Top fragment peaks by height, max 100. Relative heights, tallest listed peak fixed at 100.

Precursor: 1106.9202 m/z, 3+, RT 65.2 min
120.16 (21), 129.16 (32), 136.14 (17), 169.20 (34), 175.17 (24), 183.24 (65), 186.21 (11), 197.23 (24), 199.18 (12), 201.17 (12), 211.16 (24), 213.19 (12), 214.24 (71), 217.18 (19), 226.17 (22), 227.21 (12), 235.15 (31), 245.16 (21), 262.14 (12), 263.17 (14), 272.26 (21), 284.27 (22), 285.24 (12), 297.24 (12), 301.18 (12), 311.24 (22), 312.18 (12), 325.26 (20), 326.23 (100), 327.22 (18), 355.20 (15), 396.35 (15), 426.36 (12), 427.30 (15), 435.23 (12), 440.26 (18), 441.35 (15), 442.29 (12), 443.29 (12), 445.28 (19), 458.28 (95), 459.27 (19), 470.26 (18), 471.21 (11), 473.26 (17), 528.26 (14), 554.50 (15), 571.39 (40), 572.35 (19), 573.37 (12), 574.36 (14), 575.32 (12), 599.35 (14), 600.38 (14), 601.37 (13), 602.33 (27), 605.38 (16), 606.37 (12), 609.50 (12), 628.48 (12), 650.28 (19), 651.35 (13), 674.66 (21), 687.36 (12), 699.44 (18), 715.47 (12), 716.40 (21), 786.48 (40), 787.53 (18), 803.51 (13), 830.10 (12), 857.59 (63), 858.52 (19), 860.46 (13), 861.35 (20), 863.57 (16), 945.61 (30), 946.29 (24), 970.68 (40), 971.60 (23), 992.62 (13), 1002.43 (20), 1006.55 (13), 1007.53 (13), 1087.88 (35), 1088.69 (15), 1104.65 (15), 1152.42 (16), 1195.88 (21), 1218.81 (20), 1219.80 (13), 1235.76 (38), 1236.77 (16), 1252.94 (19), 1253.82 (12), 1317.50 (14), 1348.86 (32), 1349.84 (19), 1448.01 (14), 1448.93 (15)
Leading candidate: VNPIDFENSEGNLGLSNAVLQHLASKLPVSR
Estimated confidence: almost certain
Formula: C145H236N42O47; Error: +0.6 ppm; Bond coverage: 21 of 30; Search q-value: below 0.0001; Protein match: Adenylosuccinate lyase (purB, P0AB89); Residues: 302-332; Protein's organism: Escherichia coli; Measured neutral mass: 3317.739 Da; Order not fixed by the main ion series: V1-N2, I4-F6, G11-N12, G14-L15, S16-A18, Q21-H22, P28-V29
Peak assignments: y(4)+ (458.28), b(2)+ (214.24), y(8)+ (857.59), y(9)+ (970.68), y(7)+ (786.48), y(5)+ (571.39), y(11)+ (1235.76), y(21)++ (1087.88), y(12)+ (1348.86), y(18)++ (945.61), y(1)+ (175.17), y(9)+ isotope (971.60), b(3)+ (311.24), y(23)++ (1195.88), imm F (120.16), y(2)-NH3+ (245.16), y(19)++ (1002.43), y(24)++ (1252.94), y(8)+ isotope (858.52), y(12)+ isotope (1349.84), y(5)+ isotope (572.35), y(4)+ isotope (459.27), y(7)+ isotope (787.53), y(6)+ (699.44), y(4)-H2O+ (440.26), y(11)+ isotope (1236.77), y(22)++ (1152.42), a(4)+ (396.35), y(13)+ (1448.01), y(25)++ (1317.50), y(16)++ (860.46), y(2)+ (262.14), a(2)+ (186.21)

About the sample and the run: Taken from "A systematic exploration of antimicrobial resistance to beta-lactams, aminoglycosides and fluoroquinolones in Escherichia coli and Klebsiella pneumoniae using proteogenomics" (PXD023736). Derived from Escherichia coli. Conditions of this sample: material: cell pellet; medium: Mueller-Hinton II broth; time: overnight culture. The digestion used trypsin. MS2 spectra: HCD, acquired on Orbitrap Fusion Lumos. MS2 resolution: low (0.5 m/z tolerance).